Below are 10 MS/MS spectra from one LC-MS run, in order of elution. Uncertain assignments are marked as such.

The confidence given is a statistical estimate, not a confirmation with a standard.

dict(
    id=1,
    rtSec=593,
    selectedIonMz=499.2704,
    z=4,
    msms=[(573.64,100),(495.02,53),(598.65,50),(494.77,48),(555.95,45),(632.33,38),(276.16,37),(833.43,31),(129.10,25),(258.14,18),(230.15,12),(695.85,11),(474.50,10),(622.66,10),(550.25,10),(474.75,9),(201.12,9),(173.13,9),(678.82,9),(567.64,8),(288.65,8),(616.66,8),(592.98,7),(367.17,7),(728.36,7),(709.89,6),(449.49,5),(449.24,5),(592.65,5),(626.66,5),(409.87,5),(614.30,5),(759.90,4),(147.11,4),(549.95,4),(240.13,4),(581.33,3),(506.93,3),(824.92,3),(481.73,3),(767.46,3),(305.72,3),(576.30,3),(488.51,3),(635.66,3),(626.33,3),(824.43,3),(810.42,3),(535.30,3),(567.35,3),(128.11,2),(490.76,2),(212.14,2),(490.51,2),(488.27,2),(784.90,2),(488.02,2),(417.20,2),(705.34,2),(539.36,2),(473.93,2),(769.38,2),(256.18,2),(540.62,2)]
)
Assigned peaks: y1 147.11; y2 276.16; y5 576.30; y5^2+ 288.65; y6 705.34; y7^2+ 417.20; y8^2+ 481.73; y9^2+ 550.25; y9^3+ 367.17; y10^2+ 614.30; y10^3+ 409.87; y11^2+ 678.82; y12^2+ 728.36; y13^2+ 784.90; y14^2+ 833.43; y14^3+ 555.95; y15^3+ 598.65; y15^4+ 449.24; y16^3+ 632.33; y16^4+ 474.50; b2 201.12; b5 539.36; b7 767.46; b10^2+ 581.33; b12^2+ 709.89; b14^3+ 535.30; b15^3+ 573.64; b16^3+ 616.66; y1-H2O 129.10; y2-H2O 258.14; y14-H2O^2+ 824.43; y14-NH3^2+ 824.92; a2 173.13; p-H2O^4+ 494.77; p-NH3^4+ 495.02; internal-TK-H2O 212.14; internal-TK 230.15; internal-PIVEK 567.35; y15^4+ 13C 449.49; y16^4+ 13C 474.75
Assignment: VTKPIVEKHEQEGKDEK
Estimated confidence: 0.99
Could also be: n/a
Matched intensity: 86%
Stretches of unproven order: G13-K14

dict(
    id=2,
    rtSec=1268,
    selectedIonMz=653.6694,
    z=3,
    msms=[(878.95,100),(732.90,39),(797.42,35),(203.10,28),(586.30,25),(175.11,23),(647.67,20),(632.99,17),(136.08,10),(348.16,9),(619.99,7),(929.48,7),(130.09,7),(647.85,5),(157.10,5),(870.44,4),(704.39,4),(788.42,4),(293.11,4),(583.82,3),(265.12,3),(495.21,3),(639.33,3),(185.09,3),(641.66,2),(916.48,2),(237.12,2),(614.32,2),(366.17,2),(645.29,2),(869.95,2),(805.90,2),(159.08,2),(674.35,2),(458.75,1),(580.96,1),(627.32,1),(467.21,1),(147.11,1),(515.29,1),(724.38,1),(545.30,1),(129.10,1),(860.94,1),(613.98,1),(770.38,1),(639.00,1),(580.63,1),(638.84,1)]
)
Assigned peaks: y1 147.11; y5 545.30; y6 674.35; y8 916.48; y8^2+ 458.75; y9^2+ 515.29; y10^2+ 583.82; y11^2+ 647.85; y12^2+ 704.39; y13^2+ 732.90; y14^2+ 797.42; y15^2+ 878.95; y15^3+ 586.30; y16^2+ 929.48; y16^3+ 619.99; b2 203.10; b3 366.17; b4 495.21; y1-H2O 129.10; y1-NH3 130.09; y11-H2O^2+ 638.84; y11-NH3^2+ 639.33; y13-NH3^2+ 724.38; y14-H2O^2+ 788.42; y15-H2O^2+ 869.95; y15-NH3^2+ 870.44; b2-H2O 185.09; b3-H2O 348.16; a2 175.11; a4 467.21; p-H2O^3+ 647.67; internal-TY-CO 237.12; internal-TY 265.12; internal-YE 293.11; imm(Y) 136.08
Assignment: TTYEGLQHLNKEQQAAK
Estimated confidence: 0.99
Could also be: n/a
Matched intensity: 90%
Stretches of unproven order: N10-K11, Q13-A16

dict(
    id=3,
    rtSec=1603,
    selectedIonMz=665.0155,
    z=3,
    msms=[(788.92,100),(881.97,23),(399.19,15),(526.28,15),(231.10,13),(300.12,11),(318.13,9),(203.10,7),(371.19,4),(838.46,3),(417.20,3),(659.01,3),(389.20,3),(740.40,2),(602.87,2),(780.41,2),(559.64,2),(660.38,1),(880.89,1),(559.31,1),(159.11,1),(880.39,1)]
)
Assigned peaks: y10^2+ 602.87; y11^2+ 660.38; y12^2+ 740.40; y13^2+ 788.92; y14^2+ 838.46; y14^3+ 559.31; y15^2+ 881.97; b2 231.10; b3 318.13; b4 417.20; y13-NH3^2+ 780.41; b3-H2O 300.12; b4-H2O 399.19; a2 203.10; a4 389.20; p-H2O^3+ 659.01; y14^3+ 13C 559.64
Assignment: TESVPC[Carbamidomethyl]DINNPLRKPPR
Estimated confidence: 0.90
Could also be: n/a
Matched intensity: 90%
Stretches of unproven order: T1-E2, I8-R17

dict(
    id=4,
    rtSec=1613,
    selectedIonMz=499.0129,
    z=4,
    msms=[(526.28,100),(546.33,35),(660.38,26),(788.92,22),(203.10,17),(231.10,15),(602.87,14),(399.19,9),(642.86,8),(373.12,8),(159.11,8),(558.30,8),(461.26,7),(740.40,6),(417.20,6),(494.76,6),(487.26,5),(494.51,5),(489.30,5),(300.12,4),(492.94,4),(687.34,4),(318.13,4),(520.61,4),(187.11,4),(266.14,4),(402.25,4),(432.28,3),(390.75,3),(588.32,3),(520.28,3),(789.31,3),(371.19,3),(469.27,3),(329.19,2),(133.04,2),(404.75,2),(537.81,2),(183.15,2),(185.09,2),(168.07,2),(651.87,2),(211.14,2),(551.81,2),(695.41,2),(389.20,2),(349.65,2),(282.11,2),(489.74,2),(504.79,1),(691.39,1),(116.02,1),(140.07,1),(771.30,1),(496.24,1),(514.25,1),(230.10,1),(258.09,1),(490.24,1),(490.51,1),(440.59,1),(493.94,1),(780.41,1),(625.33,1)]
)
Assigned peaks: y7^2+ 432.28; y8^2+ 489.30; y9^2+ 546.33; y10^2+ 602.87; y10^3+ 402.25; y11^2+ 660.38; y11^3+ 440.59; y12^2+ 740.40; y12^3+ 493.94; y13^2+ 788.92; y13^3+ 526.28; y15^3+ 588.32; b2 231.10; b3 318.13; b4 417.20; b5 514.25; b7 789.31; y9-NH3^2+ 537.81; y11-NH3^2+ 651.87; y13-NH3^2+ 780.41; b3-H2O 300.12; b4-H2O 399.19; b5-H2O 496.24; b7-H2O 771.30; a2 203.10; a4 389.20; p-H2O^4+ 494.51; p-NH3^4+ 494.76; internal-SV-CO 159.11; internal-PL-CO 183.15; internal-SV 187.11; internal-PL 211.14; internal-PC[Carbamidomethyl]-CO 230.10; internal-PC[Carbamidomethyl] 258.09; internal-PC[Carbamidomethyl]D 373.12; imm(C(cam)) 133.04
Assignment: TESVPC[Carbamidomethyl]DINNPLRKPPR
Estimated confidence: 0.99
Could also be: n/a
Matched intensity: 80%
Stretches of unproven order: T1-E2, P11-R17

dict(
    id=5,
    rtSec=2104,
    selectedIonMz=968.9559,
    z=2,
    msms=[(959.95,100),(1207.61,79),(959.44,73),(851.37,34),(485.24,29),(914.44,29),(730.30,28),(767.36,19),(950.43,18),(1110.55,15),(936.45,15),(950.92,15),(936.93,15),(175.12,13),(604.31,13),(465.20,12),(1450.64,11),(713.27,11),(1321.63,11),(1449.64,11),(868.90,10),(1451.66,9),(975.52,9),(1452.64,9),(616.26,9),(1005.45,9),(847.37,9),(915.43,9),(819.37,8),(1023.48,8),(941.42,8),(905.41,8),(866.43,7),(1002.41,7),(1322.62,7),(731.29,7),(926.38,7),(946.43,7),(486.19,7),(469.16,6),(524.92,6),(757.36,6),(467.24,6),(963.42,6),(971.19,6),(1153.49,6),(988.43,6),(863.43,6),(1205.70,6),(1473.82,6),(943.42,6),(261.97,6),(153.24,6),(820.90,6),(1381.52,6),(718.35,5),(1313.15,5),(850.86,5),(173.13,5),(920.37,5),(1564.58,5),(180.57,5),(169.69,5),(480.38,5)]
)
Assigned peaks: y1 175.12; y6 767.36; y7 914.44; y9 1110.55; y10 1207.61; y10^2+ 604.31; y15^2+ 868.90; b6 616.26; b7 730.30; b10 1023.48; b7-NH3 713.27; a2 173.13; p-H2O^2+ 959.95
Assignment: VTDANDNPPVFSQDVYR
Estimated confidence: 0.90
Could also be: n/a
Matched intensity: 40%
Stretches of unproven order: V1-T2, D3-D6, P9-V10, S12-Y16

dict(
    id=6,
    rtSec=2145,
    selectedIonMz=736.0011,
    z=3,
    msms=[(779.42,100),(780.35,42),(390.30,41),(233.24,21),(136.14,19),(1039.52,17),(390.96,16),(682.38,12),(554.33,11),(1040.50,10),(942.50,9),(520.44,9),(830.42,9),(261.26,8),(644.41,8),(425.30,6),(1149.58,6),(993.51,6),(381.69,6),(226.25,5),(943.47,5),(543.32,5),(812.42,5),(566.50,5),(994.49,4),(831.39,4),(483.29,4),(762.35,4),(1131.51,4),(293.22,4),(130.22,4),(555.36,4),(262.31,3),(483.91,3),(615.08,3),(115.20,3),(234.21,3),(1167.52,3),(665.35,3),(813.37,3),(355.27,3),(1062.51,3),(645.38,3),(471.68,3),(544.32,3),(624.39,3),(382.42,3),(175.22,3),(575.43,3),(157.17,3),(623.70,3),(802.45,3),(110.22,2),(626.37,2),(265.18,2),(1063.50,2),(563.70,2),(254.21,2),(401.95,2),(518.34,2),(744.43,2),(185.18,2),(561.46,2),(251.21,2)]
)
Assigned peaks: b9 1167.52; y6-NH3 762.35
Assignment: YEIHTWYSSPYPQEYSR
Estimated confidence: 0.60
Could also be: something else (prob. 0.40)

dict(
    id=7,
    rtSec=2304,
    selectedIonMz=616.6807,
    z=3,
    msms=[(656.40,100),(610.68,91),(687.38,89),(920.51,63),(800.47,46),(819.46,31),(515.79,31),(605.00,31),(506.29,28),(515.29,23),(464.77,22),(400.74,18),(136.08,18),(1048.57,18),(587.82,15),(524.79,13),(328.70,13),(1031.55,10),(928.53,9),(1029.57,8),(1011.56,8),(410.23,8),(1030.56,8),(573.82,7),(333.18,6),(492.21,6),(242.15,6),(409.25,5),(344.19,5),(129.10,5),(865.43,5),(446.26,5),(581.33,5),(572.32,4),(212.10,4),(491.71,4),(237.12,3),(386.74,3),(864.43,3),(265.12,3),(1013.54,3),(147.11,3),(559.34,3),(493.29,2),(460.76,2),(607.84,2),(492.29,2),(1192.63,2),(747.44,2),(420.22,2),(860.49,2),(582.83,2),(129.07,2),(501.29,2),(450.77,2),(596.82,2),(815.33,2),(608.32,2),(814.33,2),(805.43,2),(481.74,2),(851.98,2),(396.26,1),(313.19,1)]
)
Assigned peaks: y1 147.11; y3 333.18; y4 446.26; y5 559.34; y6 656.40; y6^2+ 328.70; y7 819.46; y7^2+ 410.23; y8 920.51; y8^2+ 460.76; y9 1048.57; y9^2+ 524.79; y10^2+ 581.33; y15^2+ 860.49; b2 129.07; b4 420.22; b7 687.38; b7^2+ 344.19; b8 800.47; b8^2+ 400.74; b9 928.53; b9^2+ 464.77; b10 1029.57; b10^2+ 515.29; b11 1192.63; b11^2+ 596.82; y1-H2O 129.10; y9-H2O 1030.56; y9-NH3 1031.55; y9-H2O^2+ 515.79; y10-H2O^2+ 572.32; y11-H2O^2+ 607.84; y15-NH3^2+ 851.98; b10-H2O 1011.56; b10-H2O^2+ 506.29; b11-H2O^2+ 587.82; p-H2O^3+ 610.68; internal-TY-CO 237.12; internal-IQ 242.15; internal-TY 265.12; internal-AIQ 313.19; internal-KPVA 396.26; imm(Y) 136.08
Assignment: AGYKPVAIQTYPILGEK
Estimated confidence: 0.99
Could also be: n/a
Matched intensity: 89%
Stretches of unproven order: A1-G2, Y3-K4, P5-A7, G15-E16

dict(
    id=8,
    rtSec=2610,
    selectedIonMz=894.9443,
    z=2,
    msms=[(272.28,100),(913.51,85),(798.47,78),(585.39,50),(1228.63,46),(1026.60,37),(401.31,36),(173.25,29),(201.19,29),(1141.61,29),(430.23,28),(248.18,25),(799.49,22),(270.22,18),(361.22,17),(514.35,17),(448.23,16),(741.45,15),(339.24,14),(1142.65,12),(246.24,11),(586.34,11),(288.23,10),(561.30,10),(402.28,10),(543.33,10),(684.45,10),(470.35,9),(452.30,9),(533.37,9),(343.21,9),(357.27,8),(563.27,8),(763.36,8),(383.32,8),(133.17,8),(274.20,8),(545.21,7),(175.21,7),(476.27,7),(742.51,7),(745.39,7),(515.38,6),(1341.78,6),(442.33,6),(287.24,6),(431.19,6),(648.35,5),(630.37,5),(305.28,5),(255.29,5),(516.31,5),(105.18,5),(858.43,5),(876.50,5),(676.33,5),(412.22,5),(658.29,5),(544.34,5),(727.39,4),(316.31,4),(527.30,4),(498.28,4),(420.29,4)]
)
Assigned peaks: y12 1228.63; y9-H2O^2+ 448.23
Assignment: SLSC[Carbamidomethyl]LSDLDGGVALEPR
Estimated confidence: 0.60
Could also be: something else (prob. 0.40)

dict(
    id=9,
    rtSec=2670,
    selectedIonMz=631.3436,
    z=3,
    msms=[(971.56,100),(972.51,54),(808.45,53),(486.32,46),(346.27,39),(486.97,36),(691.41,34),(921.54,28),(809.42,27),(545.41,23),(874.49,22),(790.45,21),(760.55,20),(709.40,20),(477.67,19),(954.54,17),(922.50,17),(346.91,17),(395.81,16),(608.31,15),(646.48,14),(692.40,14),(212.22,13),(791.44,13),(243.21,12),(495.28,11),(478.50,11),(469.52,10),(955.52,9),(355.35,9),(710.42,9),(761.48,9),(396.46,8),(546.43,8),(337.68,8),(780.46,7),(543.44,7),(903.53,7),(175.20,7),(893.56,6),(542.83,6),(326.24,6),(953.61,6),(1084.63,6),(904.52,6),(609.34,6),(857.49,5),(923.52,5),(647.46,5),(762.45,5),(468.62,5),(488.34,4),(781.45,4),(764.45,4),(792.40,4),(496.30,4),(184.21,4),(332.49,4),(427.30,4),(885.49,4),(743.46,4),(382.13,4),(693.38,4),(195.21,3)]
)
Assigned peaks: y8 874.49; y10 1084.63
Assignment: HGWNLTVLPNNTGSILR
Estimated confidence: 0.60
Could also be: something else (prob. 0.40)

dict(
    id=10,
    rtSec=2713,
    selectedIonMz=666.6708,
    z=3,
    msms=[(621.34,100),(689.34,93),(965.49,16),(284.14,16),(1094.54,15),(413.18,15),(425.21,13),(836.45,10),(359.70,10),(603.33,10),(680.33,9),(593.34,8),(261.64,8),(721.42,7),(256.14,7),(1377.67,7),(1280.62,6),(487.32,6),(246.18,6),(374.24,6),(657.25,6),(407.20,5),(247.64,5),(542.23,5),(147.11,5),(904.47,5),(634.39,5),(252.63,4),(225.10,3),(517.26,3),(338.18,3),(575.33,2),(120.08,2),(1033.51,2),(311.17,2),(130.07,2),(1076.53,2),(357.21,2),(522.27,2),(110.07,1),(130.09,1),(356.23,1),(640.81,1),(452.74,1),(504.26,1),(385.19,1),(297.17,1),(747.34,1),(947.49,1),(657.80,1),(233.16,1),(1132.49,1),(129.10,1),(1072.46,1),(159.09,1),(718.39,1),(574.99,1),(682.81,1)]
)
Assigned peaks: y1 147.11; y2 246.18; y3 374.24; y4 487.32; y5 634.39; y6 721.42; y7 836.45; y8 965.49; y9 1094.54; y10 1280.62; y10^2+ 640.81; y11 1377.67; y11^2+ 689.34; b2 225.10; b3 338.18; b4 425.21; b5 522.27; b5^2+ 261.64; b6 621.34; b6^2+ 311.17; b7 718.39; b7^2+ 359.70; b8 904.47; b8^2+ 452.74; b9 1033.51; b9^2+ 517.26; b12^2+ 682.81; y1-H2O 129.10; y1-NH3 130.09; y3-H2O 356.23; y3-NH3 357.21; y8-H2O 947.49; y9-H2O 1076.53; y11-H2O^2+ 680.33; b4-H2O 407.20; b5-H2O 504.26; b5-H2O^2+ 252.63; b6-H2O 603.33; b13-H2O^2+ 747.34; a6 593.34; internal-PW-CO 256.14; internal-PW 284.14; internal-PWE 413.18; internal-PWEE 542.23; internal-PWEED 657.25; imm(H) 110.07; imm(F) 120.08; imm(W) 159.09
Assignment: HSLSPVPWEEDSFLQVK
Estimated confidence: 0.99
Could also be: n/a
Matched intensity: 96%
Stretches of unproven order: H1-S2

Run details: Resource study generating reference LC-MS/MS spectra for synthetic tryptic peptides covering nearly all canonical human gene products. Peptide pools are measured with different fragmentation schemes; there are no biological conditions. Sample conditions: run type: standard. Precursor fragmentation: HCD. Source: synthetic peptides.